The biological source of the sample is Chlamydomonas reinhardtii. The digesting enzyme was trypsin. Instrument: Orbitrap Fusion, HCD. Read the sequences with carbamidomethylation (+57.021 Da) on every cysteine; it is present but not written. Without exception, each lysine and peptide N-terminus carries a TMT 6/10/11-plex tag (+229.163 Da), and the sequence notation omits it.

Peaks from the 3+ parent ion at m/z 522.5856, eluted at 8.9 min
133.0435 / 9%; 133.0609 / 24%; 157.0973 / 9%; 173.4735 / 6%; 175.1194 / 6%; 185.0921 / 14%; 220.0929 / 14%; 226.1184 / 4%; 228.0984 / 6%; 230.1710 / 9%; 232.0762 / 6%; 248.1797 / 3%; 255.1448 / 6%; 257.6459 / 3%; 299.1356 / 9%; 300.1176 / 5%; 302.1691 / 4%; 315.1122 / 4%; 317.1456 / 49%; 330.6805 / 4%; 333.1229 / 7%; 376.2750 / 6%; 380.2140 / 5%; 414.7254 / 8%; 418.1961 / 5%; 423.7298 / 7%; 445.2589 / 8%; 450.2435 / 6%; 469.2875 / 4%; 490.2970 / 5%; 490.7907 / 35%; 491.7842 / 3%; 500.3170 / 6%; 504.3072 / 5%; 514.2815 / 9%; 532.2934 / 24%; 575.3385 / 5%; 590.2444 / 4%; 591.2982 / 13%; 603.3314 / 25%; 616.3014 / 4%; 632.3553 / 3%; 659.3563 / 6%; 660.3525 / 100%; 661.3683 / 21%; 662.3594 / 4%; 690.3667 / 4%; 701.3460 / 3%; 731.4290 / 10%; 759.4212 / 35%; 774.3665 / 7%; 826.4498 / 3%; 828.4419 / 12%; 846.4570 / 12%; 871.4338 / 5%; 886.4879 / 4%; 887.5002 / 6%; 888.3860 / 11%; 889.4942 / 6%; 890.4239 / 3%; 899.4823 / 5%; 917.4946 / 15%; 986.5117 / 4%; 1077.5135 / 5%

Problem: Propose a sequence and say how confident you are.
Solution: TNSAGVSACATPSN
Posterior probability: 0.99
Lower-ranked matches: none

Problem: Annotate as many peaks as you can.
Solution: 660.3525 = b5 | 317.1456 = y3 | 759.4212 = b6 | 603.3314 = b4 | 133.0609 = y1 | 532.2934 = b3 | 917.4946 = b8 | 185.0921 = PS internal | 220.0929 = y2 | 828.4419 = b7-18 | 846.4570 = b7 | 888.3860 = y9-18 | 731.4290 = a6 | 133.0435 = Imm-C(cam) | 230.1710 = tag ion | 157.0973 = GV internal | 299.1356 = y3-18 | 514.2815 = b3-18 | 445.2589 = b2 | 333.1229 = CAT internal | 232.0762 = AC internal | 889.4942 = a8 | 899.4823 = b8-18 | 418.1961 = y4 | 300.1176 = y3-17 | 575.3385 = a4 | 1077.5135 = b9 | 315.1122 = CAT-18 internal | 632.3553 = a5

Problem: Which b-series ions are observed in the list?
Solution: b2, b3, b4, b5, b6, b7, b8 and b9.